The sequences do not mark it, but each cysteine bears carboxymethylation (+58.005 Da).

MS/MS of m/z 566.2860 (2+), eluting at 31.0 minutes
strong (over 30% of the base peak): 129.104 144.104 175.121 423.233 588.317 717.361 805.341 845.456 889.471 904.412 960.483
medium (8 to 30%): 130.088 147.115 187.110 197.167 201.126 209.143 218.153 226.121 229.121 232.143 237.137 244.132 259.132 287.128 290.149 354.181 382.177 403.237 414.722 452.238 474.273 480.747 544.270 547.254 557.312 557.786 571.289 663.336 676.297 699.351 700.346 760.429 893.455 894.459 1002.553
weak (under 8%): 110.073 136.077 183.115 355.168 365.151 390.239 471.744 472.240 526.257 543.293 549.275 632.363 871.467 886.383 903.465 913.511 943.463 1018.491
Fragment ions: no assignments
Peptide call: no reliable match
Precursor neutral mass: 1130.557 Da

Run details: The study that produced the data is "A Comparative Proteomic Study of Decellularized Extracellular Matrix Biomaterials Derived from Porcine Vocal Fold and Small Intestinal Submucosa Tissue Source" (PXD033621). Sample origin: Sus scrofa. Experimental condition: material: small intestinal submucosa; treatment: decellularized (commercial). The protease used was trypsin. Data were collected on Orbitrap Fusion.